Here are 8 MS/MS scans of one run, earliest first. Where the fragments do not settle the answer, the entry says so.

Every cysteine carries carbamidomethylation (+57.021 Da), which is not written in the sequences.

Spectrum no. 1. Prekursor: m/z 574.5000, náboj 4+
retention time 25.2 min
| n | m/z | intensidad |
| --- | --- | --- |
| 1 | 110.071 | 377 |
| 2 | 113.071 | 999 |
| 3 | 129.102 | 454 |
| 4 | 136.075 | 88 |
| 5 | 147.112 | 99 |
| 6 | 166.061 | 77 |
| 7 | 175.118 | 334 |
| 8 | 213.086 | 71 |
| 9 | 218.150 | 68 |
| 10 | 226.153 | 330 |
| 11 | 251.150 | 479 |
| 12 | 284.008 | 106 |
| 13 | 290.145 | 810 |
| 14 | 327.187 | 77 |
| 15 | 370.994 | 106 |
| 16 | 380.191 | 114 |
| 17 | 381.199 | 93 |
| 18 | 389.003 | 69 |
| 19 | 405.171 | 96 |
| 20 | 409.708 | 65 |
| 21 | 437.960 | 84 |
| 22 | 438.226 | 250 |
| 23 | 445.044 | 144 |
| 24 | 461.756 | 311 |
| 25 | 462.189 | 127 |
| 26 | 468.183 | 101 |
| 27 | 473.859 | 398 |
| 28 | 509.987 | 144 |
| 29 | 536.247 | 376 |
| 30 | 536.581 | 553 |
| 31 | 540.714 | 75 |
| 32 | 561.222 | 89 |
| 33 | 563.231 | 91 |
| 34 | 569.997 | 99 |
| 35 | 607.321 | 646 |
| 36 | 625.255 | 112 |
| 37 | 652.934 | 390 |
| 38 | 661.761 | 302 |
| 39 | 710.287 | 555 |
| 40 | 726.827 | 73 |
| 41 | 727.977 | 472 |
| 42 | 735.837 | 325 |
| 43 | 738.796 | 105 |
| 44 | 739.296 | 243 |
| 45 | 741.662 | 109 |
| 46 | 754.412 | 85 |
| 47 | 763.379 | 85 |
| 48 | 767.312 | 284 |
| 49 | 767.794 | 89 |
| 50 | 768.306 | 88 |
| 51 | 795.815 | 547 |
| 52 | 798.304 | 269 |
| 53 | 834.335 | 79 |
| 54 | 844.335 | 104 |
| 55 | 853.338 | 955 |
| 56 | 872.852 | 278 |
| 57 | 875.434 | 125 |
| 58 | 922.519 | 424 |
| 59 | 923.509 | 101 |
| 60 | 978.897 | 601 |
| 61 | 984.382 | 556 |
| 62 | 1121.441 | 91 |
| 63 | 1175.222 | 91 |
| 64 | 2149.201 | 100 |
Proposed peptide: (+42.01)-APKPDGPGGGPGGSHMGGNYGDDR
How sure: firm
Modifications: acetylation on the N-terminus
Backbone bonds with an ion: 18 of 23
Neutral mass: 2293.971 Da
Matched peaks:
imm H	110.071
imm Y	136.075
y1	175.118
internal PD	213.086
internal PK	226.153
y2	290.145
y3	405.171
y4	462.189
y14+++	473.859
y10++	561.222
y18+++	563.231
parent-H2O++++	569.997
y5	625.255
y21+++	652.934
y13++	661.761
y14++	710.287
y23+++	727.977
y15++	738.796
y6	739.296
y16++	767.312
y17++	795.815
y18++	844.335
y8	853.338
y19++	872.852
y21++	978.897
y9	984.382
y10	1121.441

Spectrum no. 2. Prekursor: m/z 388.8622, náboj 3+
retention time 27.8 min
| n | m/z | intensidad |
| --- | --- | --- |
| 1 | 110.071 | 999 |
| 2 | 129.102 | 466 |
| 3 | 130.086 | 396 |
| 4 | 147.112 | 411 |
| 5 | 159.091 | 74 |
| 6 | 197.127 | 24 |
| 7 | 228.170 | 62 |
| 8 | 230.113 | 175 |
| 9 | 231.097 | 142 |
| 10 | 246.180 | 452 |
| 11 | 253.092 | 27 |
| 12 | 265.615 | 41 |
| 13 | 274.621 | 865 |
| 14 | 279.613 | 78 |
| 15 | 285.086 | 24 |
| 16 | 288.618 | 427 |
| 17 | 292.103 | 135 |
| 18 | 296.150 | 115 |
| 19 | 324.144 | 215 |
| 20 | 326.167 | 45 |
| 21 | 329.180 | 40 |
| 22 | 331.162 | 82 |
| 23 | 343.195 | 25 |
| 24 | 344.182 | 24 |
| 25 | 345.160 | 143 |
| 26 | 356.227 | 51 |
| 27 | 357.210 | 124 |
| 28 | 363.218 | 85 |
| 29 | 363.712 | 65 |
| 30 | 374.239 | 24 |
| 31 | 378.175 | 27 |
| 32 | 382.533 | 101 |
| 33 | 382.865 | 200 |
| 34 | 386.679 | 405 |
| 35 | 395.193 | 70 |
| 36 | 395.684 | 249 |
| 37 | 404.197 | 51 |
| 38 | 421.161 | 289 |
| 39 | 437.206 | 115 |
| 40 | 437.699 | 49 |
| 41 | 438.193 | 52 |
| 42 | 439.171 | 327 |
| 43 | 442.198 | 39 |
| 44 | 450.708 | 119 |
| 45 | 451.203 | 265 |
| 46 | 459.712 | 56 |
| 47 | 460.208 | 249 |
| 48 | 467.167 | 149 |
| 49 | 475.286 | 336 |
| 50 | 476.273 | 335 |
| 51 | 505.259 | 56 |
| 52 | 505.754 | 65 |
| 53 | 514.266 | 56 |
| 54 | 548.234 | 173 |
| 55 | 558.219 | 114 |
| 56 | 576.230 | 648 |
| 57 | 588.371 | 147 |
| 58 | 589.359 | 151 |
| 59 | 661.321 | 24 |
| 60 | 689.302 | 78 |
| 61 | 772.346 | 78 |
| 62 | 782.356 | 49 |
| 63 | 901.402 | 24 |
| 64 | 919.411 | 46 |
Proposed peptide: HWDHLTQ(+0.98)VK
How sure: tentative
Next best: HWDHLTQVK isolated at M+1, speculative
Either deamidation, or the instrument picked a heavier isotope.
Neutral mass: 1163.565 Da
Matched peaks (top candidate):
imm H	110.071
y1-H2O	129.102
y1-NH3	130.086
y1	147.112
imm W	159.091
y2-H2O	228.170
internal TQ(+0.98)	231.097
y2	246.180
internal DH	253.092
b4-H2O++	279.613
b4++	288.618
a2	296.150
b2	324.144
internal LTQ(+0.98)	344.182
b5++	345.160
y3-H2O	357.210
y6++	363.712
parent-H2O+++	382.865
b6-H2O++	386.679
b6++	395.684
b3-H2O	421.161
b3	439.171
b7-H2O++	451.203
b7++	460.208
y4	476.273
y8-H2O++	505.259
y8-NH3++	505.754
y8++	514.266
a4	548.234
b4-H2O	558.219
b4	576.230
y5	589.359
a5	661.321
b5	689.302
b6-H2O	772.346
b7-H2O	901.402
b7	919.411

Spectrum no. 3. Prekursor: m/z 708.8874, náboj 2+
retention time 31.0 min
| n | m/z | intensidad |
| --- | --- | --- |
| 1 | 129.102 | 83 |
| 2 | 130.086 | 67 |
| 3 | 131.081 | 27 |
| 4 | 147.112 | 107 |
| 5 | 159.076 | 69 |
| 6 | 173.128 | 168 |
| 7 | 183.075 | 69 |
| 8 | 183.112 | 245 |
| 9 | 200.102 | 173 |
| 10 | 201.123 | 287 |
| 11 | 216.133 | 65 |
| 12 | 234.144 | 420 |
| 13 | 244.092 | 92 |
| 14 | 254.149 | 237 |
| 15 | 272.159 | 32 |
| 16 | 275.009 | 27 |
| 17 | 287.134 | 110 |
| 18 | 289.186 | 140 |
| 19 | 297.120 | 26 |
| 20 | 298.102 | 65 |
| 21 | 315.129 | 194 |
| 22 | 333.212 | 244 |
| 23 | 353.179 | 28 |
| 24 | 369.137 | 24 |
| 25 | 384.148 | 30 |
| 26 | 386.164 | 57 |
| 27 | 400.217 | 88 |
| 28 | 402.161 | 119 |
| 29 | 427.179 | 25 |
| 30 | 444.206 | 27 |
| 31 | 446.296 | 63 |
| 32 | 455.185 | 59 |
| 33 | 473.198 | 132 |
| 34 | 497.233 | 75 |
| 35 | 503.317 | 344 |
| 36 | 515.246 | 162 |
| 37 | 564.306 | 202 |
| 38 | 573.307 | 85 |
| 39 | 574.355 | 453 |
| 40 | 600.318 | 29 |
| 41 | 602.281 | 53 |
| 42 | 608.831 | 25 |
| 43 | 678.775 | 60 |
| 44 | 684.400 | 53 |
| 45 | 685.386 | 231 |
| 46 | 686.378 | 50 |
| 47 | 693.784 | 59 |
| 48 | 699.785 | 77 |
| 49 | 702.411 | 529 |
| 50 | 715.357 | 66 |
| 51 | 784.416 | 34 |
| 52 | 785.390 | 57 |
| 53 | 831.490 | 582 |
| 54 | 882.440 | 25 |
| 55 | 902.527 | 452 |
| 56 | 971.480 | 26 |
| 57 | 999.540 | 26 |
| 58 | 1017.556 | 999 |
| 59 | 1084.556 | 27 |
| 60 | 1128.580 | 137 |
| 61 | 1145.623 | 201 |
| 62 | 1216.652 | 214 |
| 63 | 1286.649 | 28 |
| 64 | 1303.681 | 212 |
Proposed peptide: ISAQDAKQ(+0.98)AGLVSK
How sure: firm
Modifications: deamidation on Q8
Backbone bonds with an ion: 12 of 13
Neutral mass: 1415.760 Da
Matched peaks:
y1-H2O	129.102
y1-NH3	130.086
internal SA-CO	131.081
y1	147.112
internal SA	159.076
a2	173.128
b2-H2O	183.112
internal AQ	200.102
b2	201.123
y2-H2O	216.133
y2	234.144
internal QD	244.092
b3-H2O	254.149
b3	272.159
internal SAQ	287.134
internal AQD	315.129
y3	333.212
internal AQDA	386.164
b4	400.217
internal SAQD	402.161
internal DAKQ(+0.98)	444.206
y4	446.296
b5-H2O	497.233
y5	503.317
b5	515.246
y11-H2O++	564.306
y11++	573.307
y6	574.355
y12-NH3++	600.318
y12++	608.831
y7-H2O	685.386
y8	831.490
y9	902.527
b10	971.480
y10-H2O	999.540
y10	1017.556
b11	1084.556
y11-NH3	1128.580
y11	1145.623
y12	1216.652
y13-NH3	1286.649
y13	1303.681

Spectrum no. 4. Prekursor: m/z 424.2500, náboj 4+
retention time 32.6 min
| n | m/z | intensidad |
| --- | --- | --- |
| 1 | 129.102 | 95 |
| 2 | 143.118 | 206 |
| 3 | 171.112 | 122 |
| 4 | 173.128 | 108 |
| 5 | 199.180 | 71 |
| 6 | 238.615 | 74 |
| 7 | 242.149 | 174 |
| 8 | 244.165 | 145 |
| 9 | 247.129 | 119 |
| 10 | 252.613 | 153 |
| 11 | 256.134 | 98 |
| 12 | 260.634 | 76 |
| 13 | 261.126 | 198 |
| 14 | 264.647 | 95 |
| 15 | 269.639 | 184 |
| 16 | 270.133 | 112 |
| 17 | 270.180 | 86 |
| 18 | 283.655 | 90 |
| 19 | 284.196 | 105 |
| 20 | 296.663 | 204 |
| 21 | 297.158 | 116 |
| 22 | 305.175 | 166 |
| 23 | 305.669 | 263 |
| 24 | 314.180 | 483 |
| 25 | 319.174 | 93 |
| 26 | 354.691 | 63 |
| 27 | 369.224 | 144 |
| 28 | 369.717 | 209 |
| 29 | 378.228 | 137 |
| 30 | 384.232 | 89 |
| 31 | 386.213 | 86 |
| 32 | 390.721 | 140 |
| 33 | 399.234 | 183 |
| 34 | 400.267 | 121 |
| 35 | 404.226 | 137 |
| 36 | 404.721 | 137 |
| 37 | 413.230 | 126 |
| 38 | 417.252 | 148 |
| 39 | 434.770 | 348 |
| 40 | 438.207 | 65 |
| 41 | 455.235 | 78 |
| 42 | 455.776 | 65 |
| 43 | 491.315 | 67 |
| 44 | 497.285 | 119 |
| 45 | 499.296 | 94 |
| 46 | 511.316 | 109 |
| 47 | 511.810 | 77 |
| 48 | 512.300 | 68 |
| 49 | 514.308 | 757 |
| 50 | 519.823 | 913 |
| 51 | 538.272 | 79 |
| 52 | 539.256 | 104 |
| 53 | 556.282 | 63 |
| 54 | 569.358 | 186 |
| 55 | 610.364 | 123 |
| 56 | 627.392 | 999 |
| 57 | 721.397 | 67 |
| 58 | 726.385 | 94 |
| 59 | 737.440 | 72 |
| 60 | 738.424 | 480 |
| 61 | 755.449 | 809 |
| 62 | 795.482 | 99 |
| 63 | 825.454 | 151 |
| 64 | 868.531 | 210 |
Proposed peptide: (+42.01)-GKNNTVGLIQLNRPK
How sure: good
Modifications: acetylation on the N-terminus
Backbone bonds with an ion: 9 of 14
Neutral mass: 1692.971 Da
Matched peaks:
y1-H2O	129.102
internal GL-CO	143.118
internal GL	171.112
internal IQ	242.149
y2	244.165
b5-H2O++	270.133
internal VGL	270.180
internal GLI	284.196
a3	314.180
y6-NH3++	369.717
y6++	378.228
internal LNR	384.232
y3	400.267
b8-H2O++	404.721
y7++	434.770
b4-H2O	438.207
y8++	491.315
y4-NH3	497.285
y4	514.308
y9++	519.823
b5-H2O	539.256
y10++	569.358
y5-NH3	610.364
y5	627.392
y6-NH3	738.424
y6	755.449
y7	868.531

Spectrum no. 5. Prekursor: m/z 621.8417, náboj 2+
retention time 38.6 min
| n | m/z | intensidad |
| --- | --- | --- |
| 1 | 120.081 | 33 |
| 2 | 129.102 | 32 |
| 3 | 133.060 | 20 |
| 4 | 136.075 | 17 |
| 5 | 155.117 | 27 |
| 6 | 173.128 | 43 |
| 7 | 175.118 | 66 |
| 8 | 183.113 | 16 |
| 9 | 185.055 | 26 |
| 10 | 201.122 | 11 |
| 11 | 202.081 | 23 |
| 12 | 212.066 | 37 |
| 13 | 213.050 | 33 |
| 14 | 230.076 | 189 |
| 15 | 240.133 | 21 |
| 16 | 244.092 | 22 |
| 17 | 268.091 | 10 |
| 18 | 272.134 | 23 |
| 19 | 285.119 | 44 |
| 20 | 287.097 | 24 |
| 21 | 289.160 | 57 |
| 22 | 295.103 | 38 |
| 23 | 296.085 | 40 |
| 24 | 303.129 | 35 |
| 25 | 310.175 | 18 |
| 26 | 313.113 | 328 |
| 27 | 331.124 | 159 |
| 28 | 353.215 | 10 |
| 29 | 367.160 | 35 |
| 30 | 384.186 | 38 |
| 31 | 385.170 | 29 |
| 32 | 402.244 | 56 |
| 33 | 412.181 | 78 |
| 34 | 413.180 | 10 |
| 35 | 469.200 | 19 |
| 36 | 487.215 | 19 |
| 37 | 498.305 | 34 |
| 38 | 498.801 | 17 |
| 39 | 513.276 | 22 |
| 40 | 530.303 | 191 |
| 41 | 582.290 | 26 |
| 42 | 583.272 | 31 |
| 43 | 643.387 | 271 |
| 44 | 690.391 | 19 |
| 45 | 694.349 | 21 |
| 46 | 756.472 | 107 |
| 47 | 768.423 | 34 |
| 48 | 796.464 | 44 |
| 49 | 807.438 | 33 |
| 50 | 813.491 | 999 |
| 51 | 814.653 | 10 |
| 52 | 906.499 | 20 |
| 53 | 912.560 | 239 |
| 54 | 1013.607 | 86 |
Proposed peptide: N(+0.98)NTVGLIQLNR
How sure: fair
Next best: NN(+0.98)TVGLIQLNR, speculative
The site of the modification is ambiguous.
Neutral mass: 1241.669 Da
Matched peaks (top candidate):
internal TV-CO	173.128
y1	175.118
internal TV-H2O	183.113
internal TV	201.122
a2	202.081
b2-H2O	212.066
b2-NH3	213.050
b2	230.076
y2-NH3	272.134
y2	289.160
a3	303.129
b3-H2O	313.113
b3	331.124
y3	402.244
b4-H2O	412.181
b5-H2O	469.200
b5	487.215
y9-H2O++	498.305
y4-NH3	513.276
y4	530.303
b6-H2O	582.290
b6-NH3	583.272
y5	643.387
y6	756.472
y7-NH3	796.464
y7	813.491
y8	912.560
y9	1013.607

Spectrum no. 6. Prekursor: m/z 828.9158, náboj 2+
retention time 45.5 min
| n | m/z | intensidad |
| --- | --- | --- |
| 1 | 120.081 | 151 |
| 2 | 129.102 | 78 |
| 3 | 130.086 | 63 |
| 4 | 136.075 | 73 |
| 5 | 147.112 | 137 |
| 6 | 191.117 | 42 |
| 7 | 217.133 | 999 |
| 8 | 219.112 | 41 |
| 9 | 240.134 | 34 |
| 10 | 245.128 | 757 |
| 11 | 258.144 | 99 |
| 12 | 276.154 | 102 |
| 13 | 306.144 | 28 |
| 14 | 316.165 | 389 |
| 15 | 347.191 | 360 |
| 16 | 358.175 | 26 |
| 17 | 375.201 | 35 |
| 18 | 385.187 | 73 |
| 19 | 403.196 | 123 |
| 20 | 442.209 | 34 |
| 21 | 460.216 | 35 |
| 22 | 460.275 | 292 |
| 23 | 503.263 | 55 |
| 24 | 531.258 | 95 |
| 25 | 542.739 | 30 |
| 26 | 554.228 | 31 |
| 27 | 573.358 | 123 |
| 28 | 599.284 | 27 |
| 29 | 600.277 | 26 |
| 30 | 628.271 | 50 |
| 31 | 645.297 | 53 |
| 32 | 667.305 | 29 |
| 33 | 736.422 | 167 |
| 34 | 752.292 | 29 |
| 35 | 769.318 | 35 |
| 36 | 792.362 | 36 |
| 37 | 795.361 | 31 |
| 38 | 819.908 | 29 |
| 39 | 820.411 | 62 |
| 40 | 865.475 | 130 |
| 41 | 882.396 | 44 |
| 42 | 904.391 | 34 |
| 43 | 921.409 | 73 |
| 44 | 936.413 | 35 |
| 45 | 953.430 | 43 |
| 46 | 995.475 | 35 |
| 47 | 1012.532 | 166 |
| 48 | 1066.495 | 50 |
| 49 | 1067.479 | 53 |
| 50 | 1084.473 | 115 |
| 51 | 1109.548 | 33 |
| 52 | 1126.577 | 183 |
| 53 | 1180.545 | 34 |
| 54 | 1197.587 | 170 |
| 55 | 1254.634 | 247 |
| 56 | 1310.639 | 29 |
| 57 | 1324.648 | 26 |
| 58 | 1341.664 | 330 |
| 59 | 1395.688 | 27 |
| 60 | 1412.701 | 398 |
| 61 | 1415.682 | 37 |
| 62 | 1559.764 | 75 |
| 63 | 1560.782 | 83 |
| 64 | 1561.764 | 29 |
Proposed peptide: PFASGANFEYIIAEK
How sure: firm
Modifications: none
Backbone bonds with an ion: 14 of 14
Neutral mass: 1655.817 Da
Matched peaks:
imm F	120.081
y1-H2O	129.102
y1-NH3	130.086
imm Y	136.075
y1	147.112
internal FA-CO	191.117
a2	217.133
internal FA	219.112
b2	245.128
y2-H2O	258.144
y2	276.154
internal FAS	306.144
b3	316.165
y3	347.191
a4	375.201
b4-H2O	385.187
b4	403.196
b5-H2O	442.209
b5	460.216
y4	460.275
a6	503.263
b6	531.258
y5	573.358
b7-NH3	628.271
b7	645.297
y6	736.422
b8	792.362
parent-H2O++	819.908
b9	921.409
y8	1012.532
b10	1084.473
y9-NH3	1109.548
y9	1126.577
y11	1254.634
b12	1310.639
y12-NH3	1324.648
y12	1341.664
y13	1412.701
y14	1559.764

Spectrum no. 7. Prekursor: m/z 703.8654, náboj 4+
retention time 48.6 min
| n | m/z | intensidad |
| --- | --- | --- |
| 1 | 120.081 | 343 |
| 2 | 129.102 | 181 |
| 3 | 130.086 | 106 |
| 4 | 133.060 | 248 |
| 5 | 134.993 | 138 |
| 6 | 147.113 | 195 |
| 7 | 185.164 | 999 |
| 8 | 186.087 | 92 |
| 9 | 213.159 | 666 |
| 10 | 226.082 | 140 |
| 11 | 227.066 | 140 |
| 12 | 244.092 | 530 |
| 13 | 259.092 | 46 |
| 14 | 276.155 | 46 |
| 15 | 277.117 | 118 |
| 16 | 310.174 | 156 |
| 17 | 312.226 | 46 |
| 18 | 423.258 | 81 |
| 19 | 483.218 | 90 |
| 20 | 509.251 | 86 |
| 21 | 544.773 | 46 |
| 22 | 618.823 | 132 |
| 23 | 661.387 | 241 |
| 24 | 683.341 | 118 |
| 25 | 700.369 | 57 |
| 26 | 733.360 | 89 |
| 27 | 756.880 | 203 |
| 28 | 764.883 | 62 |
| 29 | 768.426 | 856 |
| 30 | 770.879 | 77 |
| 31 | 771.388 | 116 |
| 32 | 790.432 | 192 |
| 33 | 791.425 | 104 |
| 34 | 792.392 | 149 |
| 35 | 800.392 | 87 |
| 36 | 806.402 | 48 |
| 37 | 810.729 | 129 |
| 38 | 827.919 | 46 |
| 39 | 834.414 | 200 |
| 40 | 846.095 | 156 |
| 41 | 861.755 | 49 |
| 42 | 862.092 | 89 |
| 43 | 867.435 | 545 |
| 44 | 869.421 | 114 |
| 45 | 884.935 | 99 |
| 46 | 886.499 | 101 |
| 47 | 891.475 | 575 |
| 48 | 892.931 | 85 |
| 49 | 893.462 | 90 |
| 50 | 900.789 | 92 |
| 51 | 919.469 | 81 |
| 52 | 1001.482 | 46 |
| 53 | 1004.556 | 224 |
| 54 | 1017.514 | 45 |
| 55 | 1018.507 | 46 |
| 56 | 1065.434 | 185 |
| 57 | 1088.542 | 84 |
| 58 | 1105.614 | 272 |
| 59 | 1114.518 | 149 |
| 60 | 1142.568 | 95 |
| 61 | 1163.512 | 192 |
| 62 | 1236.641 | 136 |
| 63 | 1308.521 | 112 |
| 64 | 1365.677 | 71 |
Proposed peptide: IVVAM(+15.99)AKESVNAAFEMTLTEGSKLEK
How sure: firm
Modifications: oxidation on M5
Backbone bonds with an ion: 16 of 25
Neutral mass: 2811.432 Da
Matched peaks:
imm F	120.081
y1-H2O	129.102
y1-NH3	130.086
y1	147.113
a2	185.164
internal NA	186.087
b2	213.159
y2	276.155
internal FE	277.117
b3	312.226
y11++	618.823
y6	661.387
y12++	683.341
y13++	756.880
y7	790.432
y14++	792.392
y22+++	810.729
y15++	827.919
y23+++	834.414
y24+++	867.435
y16++	884.935
y8	891.475
y9	1004.556
y10	1105.614
y11	1236.641
y12	1365.677

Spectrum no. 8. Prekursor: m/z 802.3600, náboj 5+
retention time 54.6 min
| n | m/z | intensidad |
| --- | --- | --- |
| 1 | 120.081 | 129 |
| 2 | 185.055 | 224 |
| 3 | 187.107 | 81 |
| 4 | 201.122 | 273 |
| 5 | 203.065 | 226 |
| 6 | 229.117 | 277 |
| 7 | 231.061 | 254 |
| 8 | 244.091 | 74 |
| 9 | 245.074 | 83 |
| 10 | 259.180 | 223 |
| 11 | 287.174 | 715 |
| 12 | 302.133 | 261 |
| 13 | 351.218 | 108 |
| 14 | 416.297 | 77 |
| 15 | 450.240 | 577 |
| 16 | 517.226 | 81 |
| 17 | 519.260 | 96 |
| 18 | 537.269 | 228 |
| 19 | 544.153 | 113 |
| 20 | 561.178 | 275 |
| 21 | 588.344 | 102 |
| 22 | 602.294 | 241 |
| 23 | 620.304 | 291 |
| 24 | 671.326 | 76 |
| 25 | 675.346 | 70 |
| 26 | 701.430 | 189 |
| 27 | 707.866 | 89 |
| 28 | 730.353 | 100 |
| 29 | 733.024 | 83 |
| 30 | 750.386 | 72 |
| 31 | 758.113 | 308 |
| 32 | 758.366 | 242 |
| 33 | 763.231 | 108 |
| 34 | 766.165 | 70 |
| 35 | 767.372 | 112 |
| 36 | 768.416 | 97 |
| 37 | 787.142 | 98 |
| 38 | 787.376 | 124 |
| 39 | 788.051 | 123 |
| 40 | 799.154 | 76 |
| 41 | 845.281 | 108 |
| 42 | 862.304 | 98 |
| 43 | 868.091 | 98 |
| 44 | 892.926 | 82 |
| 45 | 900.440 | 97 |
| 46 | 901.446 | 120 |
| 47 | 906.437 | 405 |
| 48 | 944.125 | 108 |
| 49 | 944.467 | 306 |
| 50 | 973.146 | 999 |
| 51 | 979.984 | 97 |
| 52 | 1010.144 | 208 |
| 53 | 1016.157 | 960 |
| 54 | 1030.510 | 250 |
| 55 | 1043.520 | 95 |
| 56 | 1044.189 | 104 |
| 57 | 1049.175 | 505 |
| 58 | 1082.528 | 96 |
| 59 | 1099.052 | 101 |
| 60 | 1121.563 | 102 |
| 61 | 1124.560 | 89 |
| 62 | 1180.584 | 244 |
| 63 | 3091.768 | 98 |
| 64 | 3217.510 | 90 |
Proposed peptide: DDSNESDVVESLDEIYHTGTFAQIHEMQDLGDKLR isolated at M+1
How sure: good
Modifications: none
Backbone bonds with an ion: 17 of 34
Neutral mass: 4006.764 Da (M+1 peak)
Matched peaks:
imm F	120.081
internal SL	201.122
a2	203.065
internal VE	229.117
b2	231.061
internal NE	244.091
internal DE	245.074
internal SDV	302.133
y6++	351.218
y3	416.297
b5-NH3	544.153
b5	561.178
y5	588.344
y11++	671.326
y6	701.430
y19+++	733.024
b7	763.231
y20+++	787.376
b8-NH3	845.281
b8	862.304
y22+++	868.091
y23+++	906.437
y24+++	944.125
y24+++ 13C	944.467
y25+++	973.146
y17++	979.984
y26+++	1016.157
y18++	1030.510
y27+++	1049.175
y19++	1099.052
y20++	1180.584

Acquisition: This one is from Homo sapiens. enzyme=trypsin. The spectra were recorded with HCD fragmentation.